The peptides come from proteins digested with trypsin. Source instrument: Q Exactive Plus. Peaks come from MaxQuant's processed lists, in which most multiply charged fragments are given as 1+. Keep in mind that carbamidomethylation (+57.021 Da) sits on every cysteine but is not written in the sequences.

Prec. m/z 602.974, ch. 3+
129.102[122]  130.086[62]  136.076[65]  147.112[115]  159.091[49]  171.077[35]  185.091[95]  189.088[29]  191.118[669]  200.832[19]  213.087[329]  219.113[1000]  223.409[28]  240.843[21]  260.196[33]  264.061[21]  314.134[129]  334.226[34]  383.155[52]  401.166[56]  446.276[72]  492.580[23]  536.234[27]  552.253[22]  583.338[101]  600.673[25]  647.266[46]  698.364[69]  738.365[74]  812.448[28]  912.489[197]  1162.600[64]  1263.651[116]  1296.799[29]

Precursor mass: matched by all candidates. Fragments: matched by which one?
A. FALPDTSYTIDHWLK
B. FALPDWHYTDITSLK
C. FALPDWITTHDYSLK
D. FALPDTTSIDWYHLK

A
The b and y ions that match come to 10 for A, 5 for B, 5 for C and 6 for D.

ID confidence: confident
Matched peaks: {"129.102": "y1-H2O", "130.086": "y1-NH3", "136.076": "immonium Y", "147.112": "y1", "159.091": "immonium W", "171.077": "int(TS-H2O)", "185.091": "int(PD-CO)", "189.088": "int(TS)", "191.118": "a2", "213.087": "int(PD)", "219.113": "b2", "260.196": "y2", "314.134": "int(PDT)", "401.166": "int(PDTS)", "446.276": "y3", "492.580": "y12 3+", "583.338": "y4", "698.364": "y5", "738.365": "y12 2+", "912.489": "y7", "1162.600": "y9", "1263.651": "y10"}